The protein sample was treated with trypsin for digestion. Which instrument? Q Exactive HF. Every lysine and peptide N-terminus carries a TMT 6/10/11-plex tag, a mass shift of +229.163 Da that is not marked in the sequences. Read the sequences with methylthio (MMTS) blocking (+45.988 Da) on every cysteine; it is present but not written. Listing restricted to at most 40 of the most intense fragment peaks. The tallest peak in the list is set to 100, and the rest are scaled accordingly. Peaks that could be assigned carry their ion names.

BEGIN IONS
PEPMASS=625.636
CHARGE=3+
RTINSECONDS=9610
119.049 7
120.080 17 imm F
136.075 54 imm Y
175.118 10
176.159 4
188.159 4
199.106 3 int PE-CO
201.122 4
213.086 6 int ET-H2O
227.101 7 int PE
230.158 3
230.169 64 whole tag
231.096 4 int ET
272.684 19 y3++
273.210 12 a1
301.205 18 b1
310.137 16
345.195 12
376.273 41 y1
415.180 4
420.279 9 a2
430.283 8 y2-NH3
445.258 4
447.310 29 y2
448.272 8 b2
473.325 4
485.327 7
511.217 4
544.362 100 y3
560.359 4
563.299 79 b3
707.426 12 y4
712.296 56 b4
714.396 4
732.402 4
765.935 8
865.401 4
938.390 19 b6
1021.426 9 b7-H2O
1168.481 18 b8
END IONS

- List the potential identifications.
  AFDCPETEYPAK, near certain, 99%

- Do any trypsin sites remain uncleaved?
  Zero missed sites.

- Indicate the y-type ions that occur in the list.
  y1, y2, y3 and y4.

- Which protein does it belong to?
  Nardilysin (Nrdc, Q8BHG1, Mus musculus), residues 682 to 693; the same sequence is also encoded elsewhere (other genes: 1).

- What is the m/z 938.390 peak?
  That's b6 at m/z 938.390, in other words the first 6 residues (AFDCPE), charge 1+.